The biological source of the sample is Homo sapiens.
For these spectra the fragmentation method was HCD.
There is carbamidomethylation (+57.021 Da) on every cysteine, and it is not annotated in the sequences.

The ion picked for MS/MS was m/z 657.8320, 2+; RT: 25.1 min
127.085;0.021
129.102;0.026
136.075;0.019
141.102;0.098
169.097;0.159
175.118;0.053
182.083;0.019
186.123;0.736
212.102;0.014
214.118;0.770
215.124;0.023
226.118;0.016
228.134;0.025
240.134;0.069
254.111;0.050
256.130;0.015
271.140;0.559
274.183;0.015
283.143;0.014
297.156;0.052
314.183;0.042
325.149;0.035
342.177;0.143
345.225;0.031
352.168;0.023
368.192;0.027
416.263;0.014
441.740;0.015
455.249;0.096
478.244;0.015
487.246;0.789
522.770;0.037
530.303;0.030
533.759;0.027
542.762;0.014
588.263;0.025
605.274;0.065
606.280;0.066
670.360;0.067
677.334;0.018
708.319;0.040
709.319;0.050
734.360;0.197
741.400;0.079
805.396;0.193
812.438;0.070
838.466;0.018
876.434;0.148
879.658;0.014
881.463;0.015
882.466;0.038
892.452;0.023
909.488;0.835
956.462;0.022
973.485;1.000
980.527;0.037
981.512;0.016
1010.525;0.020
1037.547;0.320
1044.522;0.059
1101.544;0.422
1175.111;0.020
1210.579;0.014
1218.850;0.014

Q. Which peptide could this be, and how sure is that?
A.
- NVGAPAAGM(ox)NAAVR, 0.99

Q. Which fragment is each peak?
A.
* 141.102 = int(AP-CO)
* 169.097 = int(AP)
* 175.118 = y1
* 186.123 = a2
* 214.118 = b2
* 215.124 = b2 isotope
* 226.118 = int(GAP)
* 228.134 = int(VGA)
* 240.134 = int(APA)
* 254.111 = b3-NH3
* 271.140 = b3
* 297.156 = int(GAPA)
* 314.183 = a4
* 325.149 = b4-NH3
* 342.177 = b4
* 345.225 = y3
* 416.263 = y4
* 455.249 = y10-CH4SO²⁺
* 487.246 = y10²⁺
* 522.770 = y11²⁺
* 530.303 = y5
* 542.762 = y12-NH3²⁺
* 670.360 = y7-CH4SO
* 677.334 = y6
* 734.360 = y7
* 741.400 = y8-CH4SO
* 805.396 = y8
* 812.438 = y9-CH4SO
* 876.434 = y9
* 909.488 = y10-CH4SO
* 956.462 = y10-NH3
* 973.485 = y10
* 980.527 = y11-CH4SO
* 1037.547 = y12-CH4SO
* 1044.522 = y11
* 1101.544 = y12

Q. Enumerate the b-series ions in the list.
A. b2, b3 and b4.

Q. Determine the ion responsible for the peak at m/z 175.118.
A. m/z 175.118 is y1: the last residue (R), charge 1+.

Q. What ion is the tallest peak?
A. Peak at m/z 973.485, assigned y10: the last 10 residues (PAAGMNAAVR), charge 1+.

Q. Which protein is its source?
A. ATP-dependent 6-phosphofructokinase, liver type (PFKL, P17858), residues 406 to 419; the same sequence is also encoded elsewhere (other genes: 2).